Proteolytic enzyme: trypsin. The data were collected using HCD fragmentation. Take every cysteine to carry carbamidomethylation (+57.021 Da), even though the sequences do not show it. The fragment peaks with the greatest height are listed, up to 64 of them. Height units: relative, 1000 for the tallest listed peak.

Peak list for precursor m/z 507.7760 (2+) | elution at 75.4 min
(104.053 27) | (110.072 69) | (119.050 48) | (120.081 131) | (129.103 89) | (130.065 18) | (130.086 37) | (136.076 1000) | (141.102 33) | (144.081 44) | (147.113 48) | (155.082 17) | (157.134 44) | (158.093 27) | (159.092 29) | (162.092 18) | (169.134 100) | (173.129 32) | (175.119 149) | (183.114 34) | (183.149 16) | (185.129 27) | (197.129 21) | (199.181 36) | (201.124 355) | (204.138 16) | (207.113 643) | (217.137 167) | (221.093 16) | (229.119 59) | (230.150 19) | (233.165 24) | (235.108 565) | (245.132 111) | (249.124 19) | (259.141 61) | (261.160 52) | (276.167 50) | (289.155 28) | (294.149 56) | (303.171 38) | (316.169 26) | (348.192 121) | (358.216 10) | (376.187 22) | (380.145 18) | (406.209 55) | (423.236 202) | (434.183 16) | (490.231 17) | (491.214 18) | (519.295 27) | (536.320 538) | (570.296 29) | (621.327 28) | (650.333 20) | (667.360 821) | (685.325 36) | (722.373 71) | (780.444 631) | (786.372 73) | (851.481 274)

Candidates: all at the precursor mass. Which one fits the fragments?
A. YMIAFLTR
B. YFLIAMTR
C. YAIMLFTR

C, i.e. YAIMLFTR.

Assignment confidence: very strong
Interpreted peaks: 104.053 immonium M, 120.081 immonium F, 136.076 immonium Y, 157.134 AI-CO internal, 158.093 y(1)-NH3+, 175.119 y(1)+, 185.129 AI internal, 207.113 a(2)+, 217.137 IM-CO internal, 233.165 LF-CO internal, 235.108 b(2)+, 245.132 IM internal, 249.124 FT internal, 259.141 y(2)-NH3+, 261.160 LF internal, 276.167 y(2)+, 316.169 AIM internal, 348.192 b(3)+, 358.216 IML internal, 406.209 y(3)-NH3+, 423.236 y(3)+, 519.295 y(4)-NH3+, 536.320 y(4)+, 650.333 y(5)-NH3+, 667.360 y(5)+, 780.444 y(6)+, 851.481 y(7)+